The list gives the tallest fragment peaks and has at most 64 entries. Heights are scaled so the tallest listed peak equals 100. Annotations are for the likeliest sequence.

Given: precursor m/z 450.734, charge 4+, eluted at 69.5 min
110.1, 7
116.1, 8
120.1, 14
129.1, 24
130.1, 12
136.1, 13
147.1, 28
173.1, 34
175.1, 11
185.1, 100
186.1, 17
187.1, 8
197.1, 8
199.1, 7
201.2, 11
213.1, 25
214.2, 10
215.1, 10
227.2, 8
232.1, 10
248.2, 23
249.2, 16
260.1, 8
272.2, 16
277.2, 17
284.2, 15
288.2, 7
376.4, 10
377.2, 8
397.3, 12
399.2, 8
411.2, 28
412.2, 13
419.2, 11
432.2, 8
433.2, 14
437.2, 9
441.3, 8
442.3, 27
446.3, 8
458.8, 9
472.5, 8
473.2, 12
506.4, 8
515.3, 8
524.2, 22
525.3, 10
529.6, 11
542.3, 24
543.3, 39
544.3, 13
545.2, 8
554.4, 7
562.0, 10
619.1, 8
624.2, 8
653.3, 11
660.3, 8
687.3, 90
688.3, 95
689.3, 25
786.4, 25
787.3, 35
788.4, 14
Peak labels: 110.1 is H immonium | 129.1 is y1-18 | 147.1 is y1 | 232.1 is b2 | 260.1 is y2 | 437.2 is b8^2 | 446.3 is y3 | 529.6 is b10^2 | 543.3 is y4 | 544.3 is y4+i
Best hit: AC(cam)SSSDKHALVTPWLK (prob. 90%)
Modifications: carbamidomethylation on C2 | Formula: C79H126N22O24S | Monoisotopic mass: 1798.9036 Da | Intensity explained: 14% | Bond coverage: 7 of 15 | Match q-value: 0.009 | Protein's organism: Mus musculus | Measured neutral mass: 1798.907 Da | Residues the ladder does not order: A1-C2, S3-H8, A9-L10, V11-T12

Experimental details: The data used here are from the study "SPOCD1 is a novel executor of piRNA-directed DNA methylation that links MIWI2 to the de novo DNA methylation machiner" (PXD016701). The sample was sourced from Mus musculus. The study asks how the piRNA-guided protein MIWI2 directs de novo DNA methylation of young transposable elements in male foetal germ cells. Anti-HA affinity purifications from foetal testes of mice carrying HA-tagged SPOCD1 were compared with the same purification from wild-type testes to find SPOCD1-associated proteins, with lysates treated with benzonase. Conditions of this sample: material: foetal testis; time: embryonic day 16.5; genotype: Spocd1 HA-tagged (Spocd1HA/+); treatment: benzonase; extract: anti-HA immunoprecipitation. The proteins had been digested by trypsin. Acquisition details: instrument Orbitrap Fusion Lumos, fragmentation HCD. The fragment scans are low resolution (about ±0.5 m/z).